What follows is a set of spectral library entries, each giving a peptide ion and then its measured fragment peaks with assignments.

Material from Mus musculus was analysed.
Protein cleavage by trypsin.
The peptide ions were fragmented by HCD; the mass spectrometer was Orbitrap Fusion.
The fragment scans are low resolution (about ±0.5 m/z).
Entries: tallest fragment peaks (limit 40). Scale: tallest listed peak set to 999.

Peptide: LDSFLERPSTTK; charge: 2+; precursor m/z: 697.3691
128.99  624 = y1-H2O
130.11  291
136.07  277
147.11  357 = y1
156.97  730
159.07  335
201.15  240 = a2
215.15  400
229.15  196 = b2
254.21  210
260.12  169
275.16  344
316.17  188 = b3
488.35  194
505.95  300
540.10  164 = y9++
543.19  169
583.39  479 = y10++
616.09  999
616.92  285
641.13  495 = y11++
688.47  301 = parent-H2O++
713.25  224
732.06  154
732.83  210
733.85  186
764.39  177
807.70  176
818.37  305 = y7
819.33  197 = y7 13C
827.58  214
861.50  185 = b7
862.45  179
911.66  258
912.50  176
914.50  171 = y8-NH3
931.60  295 = y8
933.51  208
977.55  191
1115.53  157
Certainty: near certain, 99%

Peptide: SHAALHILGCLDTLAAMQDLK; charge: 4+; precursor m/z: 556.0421
129.10  167 = y1-H2O
130.08  161
147.10  150 = y1
157.07  125
174.99  135
199.05  127
216.98  126
225.06  398 = b2
229.13  97
260.10  248 = y2
261.15  100
296.15  166 = b3
309.27  176 = b6++
357.80  126
365.60  202 = b7++
375.14  208 = y3
407.25  161
446.33  123
450.96  167 = b9++
459.22  108
485.14  126
486.27  123
502.36  679 = b10++
503.33  186
558.85  205 = b11++
573.34  103
616.49  999 = b12++
617.29  258
634.26  529 = y5
657.73  250
658.43  340
666.98  500 = b13++
700.54  133
705.40  622 = y6
714.50  177 = b14-H2O++
730.27  231 = b7
776.42  792 = y7
777.52  325 = y7 13C
843.54  137 = b8
1007.46  138
Certainty: near certain, 99%

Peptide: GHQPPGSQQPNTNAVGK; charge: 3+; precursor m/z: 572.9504
129.06  600 = y1-H2O
140.14  287
147.07  395 = y1
167.10  218 = a2
185.16  167
195.03  368 = b2
204.10  203 = y2
218.17  134
303.23  131 = y3
323.17  314 = b3
330.82  286
339.36  140
386.36  221 = b8-H2O++
392.01  142
400.91  432 = y8++
473.04  200
488.48  153
494.65  201
496.43  166
497.47  209
550.34  759
554.05  900 = y16+++
564.41  581
568.07  518
628.35  653
630.30  525
635.49  614
637.71  556
640.16  528
642.34  639
701.25  229
702.14  194
703.21  288 = y7
731.17  277
739.46  203
789.31  257 = b8
800.36  999 = y8
801.46  304 = y8 13C
810.53  122
917.42  135 = b9
Certainty: near certain, 99%

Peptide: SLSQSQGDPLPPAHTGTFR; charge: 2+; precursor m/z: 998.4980
175.19  69 = y1
201.16  88 = b2
388.06  106 = a4
481.22  63
492.37  100 = y9++
503.23  99 = b5
581.16  134 = y5
613.25  63 = b6-H2O
707.85  97
708.83  78
718.20  66 = y6
785.20  73 = b8-H2O
786.29  83 = b8-NH3
791.20  91 = y15++
803.32  271 = b8
804.29  98 = b8 13C
829.69  78
886.47  137 = y8
895.78  61
898.68  125 = y17++
966.83  363
983.47  999 = y9
984.47  566 = y9 13C
989.71  352 = parent-H2O++
1013.50  329 = b10
1014.47  153 = b10 13C
1015.48  85
1098.09  72
1099.88  80
1192.85  90
1193.62  660 = y11
1194.61  418 = y11 13C
1195.56  213
1260.94  64
1280.51  119
1365.69  92 = y13
1366.74  162
1367.87  68
1415.46  83
1581.77  63
Certainty: near certain, 99%

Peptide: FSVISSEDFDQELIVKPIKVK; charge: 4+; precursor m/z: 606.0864
120.19  487 = immonium F
129.10  792 = y1-H2O
135.99  378
147.03  401 = y1
156.99  570
187.09  377
200.20  370
201.21  271
213.13  271
228.10  292 = y2-H2O
235.07  466 = b2
244.17  308
316.09  585
339.10  663
356.24  267 = y3-H2O
374.22  229 = y3
419.21  268 = a4
529.32  225
583.65  236 = y10++
584.44  418 = y5
597.60  999
635.12  331
639.23  447
648.09  365 = y11++
650.96  337
694.37  292 = y6-H2O
705.25  941 = y12++
706.22  745
712.80  556
743.43  450
778.50  595
779.54  383
836.66  499 = y14++
837.75  289
844.38  218
856.62  600
924.76  320 = y8
967.74  235 = b17++
984.69  354
988.17  286 = y17++
Certainty: near certain, 99%